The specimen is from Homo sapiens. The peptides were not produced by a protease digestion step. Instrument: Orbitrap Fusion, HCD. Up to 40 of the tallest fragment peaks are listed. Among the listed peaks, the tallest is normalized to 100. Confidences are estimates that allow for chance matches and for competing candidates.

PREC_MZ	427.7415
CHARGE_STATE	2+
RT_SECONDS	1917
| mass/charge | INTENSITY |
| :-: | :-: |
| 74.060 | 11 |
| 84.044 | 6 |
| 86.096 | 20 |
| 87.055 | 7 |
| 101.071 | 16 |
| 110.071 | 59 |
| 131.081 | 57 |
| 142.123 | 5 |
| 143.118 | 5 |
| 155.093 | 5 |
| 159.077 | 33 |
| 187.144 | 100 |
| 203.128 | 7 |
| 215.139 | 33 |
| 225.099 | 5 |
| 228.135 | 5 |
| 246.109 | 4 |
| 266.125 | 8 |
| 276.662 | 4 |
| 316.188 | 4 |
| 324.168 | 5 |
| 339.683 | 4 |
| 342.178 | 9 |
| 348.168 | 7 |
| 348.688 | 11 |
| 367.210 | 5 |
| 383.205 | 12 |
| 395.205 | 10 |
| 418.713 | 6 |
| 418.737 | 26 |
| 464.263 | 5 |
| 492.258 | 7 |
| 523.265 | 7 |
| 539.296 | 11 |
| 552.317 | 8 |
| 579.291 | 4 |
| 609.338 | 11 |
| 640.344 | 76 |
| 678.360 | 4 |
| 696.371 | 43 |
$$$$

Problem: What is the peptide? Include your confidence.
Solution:
- TLTGVHQV (98%)

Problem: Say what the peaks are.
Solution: 187.144: a2 | 640.344: y6 | 110.071: imm(H) | 215.139: b2 | 418.737: precursor-H2O++ | 86.096: imm(L/I) | 101.071: imm(Q) | 383.205: y3 | 539.296: y5 | 609.338: b6 | 74.060: a1 | 395.205: internal-TGVH | 266.125: internal-HQ | 84.044: imm(Q-NH3) | 228.135: y2-H2O | 464.263: y4-H2O | 316.188: b3
Further peaks fit a co-eluting peptide: SASGPLHSV (2+), giving 159.077: b2 | 246.109: b3 | 342.178: y3 | 552.317: y5 | 696.371: y7